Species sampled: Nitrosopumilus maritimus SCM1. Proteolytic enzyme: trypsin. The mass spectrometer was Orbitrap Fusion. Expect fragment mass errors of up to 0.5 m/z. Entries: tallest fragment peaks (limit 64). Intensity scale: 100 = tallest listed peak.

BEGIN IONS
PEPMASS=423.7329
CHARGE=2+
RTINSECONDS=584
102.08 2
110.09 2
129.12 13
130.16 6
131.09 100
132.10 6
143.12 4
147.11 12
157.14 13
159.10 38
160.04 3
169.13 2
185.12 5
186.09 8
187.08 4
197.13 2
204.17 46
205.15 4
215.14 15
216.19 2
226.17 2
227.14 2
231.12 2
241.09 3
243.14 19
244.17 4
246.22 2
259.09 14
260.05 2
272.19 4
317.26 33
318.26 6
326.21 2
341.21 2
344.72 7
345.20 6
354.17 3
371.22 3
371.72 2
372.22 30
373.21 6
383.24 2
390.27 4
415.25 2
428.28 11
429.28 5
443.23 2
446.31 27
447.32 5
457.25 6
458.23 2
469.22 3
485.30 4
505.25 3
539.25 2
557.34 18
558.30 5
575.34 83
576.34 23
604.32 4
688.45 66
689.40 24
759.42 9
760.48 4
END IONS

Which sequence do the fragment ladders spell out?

The 2+ precursor ion, m/z 423.7329, has neutral mass 845.451 Da.

y-ion series, C-terminus onward, starting at 19.018 (water plus a proton):
y1 147.11: +128.09 = K/Q
y2 204.17: +57.06 = G
y3 317.26: +113.09 = L/I
y4 446.31: +129.05 = E
y5 575.34: +129.03 = E
y6 688.45: +113.11 = L/I
y7 759.42: +70.97 = A
What is left from the last y ion to MH+: 87.04 = S

b series, reading in from the N-terminus, initial value a proton (1.007):
b2 159.10: +158.09 = a gap that fits A + S, or G + T (order open)
b3 272.19: +113.09 = L/I

The matched peptide is SAIEEIGK, calculated mass 845.449 Da. The steps do not tell L from I or K from Q, so the letters chosen there are not shown by the ladders.

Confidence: 99%
Peak annotations:
y1-H2O: 129.12
a2: 131.09
y1: 147.11
b2: 159.10
y2-H2O: 186.09
y2: 204.17
b3: 272.19
y3: 317.26
y6++: 344.72
b4-H2O: 383.24
y4-H2O: 428.28
y4: 446.31
y4 13C: 447.32
y5-H2O: 557.34
y5: 575.34
y5 13C: 576.34
y6: 688.45
y6 13C: 689.40
y7: 759.42
y7 13C: 760.48